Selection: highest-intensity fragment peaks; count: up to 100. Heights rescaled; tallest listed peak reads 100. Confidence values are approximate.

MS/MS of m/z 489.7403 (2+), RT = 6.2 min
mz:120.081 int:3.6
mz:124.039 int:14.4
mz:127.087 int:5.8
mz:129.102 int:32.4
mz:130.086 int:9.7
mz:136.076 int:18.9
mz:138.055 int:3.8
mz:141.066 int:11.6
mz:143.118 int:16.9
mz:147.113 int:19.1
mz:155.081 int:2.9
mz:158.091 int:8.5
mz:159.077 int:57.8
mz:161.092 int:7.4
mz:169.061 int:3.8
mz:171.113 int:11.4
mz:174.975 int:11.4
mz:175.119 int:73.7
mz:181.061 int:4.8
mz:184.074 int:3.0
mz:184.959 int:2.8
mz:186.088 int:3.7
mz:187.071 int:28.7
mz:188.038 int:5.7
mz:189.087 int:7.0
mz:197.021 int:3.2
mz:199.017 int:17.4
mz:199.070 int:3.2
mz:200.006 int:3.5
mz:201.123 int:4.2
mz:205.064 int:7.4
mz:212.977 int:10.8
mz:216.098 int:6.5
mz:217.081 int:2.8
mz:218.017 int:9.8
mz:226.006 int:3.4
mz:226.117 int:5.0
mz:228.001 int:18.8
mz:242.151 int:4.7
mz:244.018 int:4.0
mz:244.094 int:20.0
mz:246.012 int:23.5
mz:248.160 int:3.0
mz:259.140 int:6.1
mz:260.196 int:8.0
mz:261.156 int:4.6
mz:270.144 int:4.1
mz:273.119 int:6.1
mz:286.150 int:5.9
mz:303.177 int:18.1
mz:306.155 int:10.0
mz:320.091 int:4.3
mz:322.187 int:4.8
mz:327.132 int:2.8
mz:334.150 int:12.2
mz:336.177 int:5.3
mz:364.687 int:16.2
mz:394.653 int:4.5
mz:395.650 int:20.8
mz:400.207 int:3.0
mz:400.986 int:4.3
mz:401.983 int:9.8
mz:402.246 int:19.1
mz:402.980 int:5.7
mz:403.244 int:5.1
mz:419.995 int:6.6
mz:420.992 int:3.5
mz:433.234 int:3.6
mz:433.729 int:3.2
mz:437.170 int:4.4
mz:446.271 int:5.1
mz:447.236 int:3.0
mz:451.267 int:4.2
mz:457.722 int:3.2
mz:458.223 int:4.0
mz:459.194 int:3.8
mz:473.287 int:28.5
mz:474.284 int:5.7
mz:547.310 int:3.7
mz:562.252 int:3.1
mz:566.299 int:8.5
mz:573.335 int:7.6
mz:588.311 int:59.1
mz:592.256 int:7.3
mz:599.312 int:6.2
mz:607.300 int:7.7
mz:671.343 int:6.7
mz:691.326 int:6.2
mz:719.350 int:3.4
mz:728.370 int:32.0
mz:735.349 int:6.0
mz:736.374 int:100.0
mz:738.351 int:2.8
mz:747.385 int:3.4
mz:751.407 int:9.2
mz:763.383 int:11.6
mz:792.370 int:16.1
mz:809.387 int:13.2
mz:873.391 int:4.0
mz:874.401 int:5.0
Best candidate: TSVVSEDNK, probability 90%
Elemental formula: C39H67N11O18
Precursor mass error: -0.5 ppm
Intensity explained: 9%
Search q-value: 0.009
Peaks accounted for: {"y1-H2O": 129.102, "y1-NH3": 130.086, "y1": 147.113, "a2": 161.092, "b2": 189.087, "y2": 261.156, "b3-H2O": 270.144, "y5": 592.256, "y6": 691.326}
Probable co-eluting peptide: DAGM(+15.99)DAVQR [z=2] - y1 175.119, b2 187.071, b3 244.094, y2 303.177, y3 402.246, y5 588.311, y6 735.349, y7 792.370

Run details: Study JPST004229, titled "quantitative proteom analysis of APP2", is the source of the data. The sample was prepared from Arabidopsis thaliana. Enzyme used for proteolysis: trypsin. Recorded with HCD fragmentation (instrument: Orbitrap Exploris 480).